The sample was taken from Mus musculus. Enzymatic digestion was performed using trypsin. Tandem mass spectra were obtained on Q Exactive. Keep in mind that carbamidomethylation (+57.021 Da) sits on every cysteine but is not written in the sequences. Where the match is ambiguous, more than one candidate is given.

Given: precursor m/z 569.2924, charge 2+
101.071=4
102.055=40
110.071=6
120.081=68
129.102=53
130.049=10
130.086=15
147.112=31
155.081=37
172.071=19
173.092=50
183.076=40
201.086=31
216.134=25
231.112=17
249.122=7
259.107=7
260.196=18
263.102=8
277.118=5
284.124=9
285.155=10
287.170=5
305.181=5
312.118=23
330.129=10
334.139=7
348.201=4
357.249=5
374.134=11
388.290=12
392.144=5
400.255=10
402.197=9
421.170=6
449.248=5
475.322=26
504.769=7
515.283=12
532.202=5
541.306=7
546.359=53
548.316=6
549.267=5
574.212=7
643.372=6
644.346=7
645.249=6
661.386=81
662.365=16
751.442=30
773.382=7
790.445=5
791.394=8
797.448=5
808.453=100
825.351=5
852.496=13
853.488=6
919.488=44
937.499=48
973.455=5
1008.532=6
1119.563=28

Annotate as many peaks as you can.
147.11: y1
260.20: y2
388.29: y3
475.32: y4
546.36: y5
661.39: y6
808.45: y7
937.50: y8
1008.53: y9
504.77: y9 2+
201.09: b2
330.13: b3
129.10: y1-H2O
130.09: y1-NH3
643.37: y6-H2O
790.45: y7-H2O
919.49: y8-H2O
183.08: b2-H2O
312.12: b3-H2O
574.21: b5-H2O
645.25: b6-H2O
973.46: b9-H2O
102.06: a1
173.09: a2
216.13: internal-SK
249.12: internal-EF-CO
259.11: internal-EF-H2O
263.10: internal-FD
277.12: internal-EF
287.17: internal-ASK
334.14: internal-FDA
374.13: internal-EFD-H2O
392.14: internal-EFD
400.26: internal-ASKI
402.20: internal-DASK
421.17: internal-FDAS
120.08: imm F

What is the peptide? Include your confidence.
EAEFDASKIK (0.99)

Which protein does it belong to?
Myosin light chain 3 (Myl3, P09542), residues 43 to 52.

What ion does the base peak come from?
m/z 808.453, ion y7, the last 7 residues (FDASKIK), charge 1+.

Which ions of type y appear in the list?
y1, y2, y3, y4, y5, y6, y7, y8 and y9.

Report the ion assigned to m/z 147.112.
At m/z 147.112: y1, corresponding to the last residue (K), charge 1+.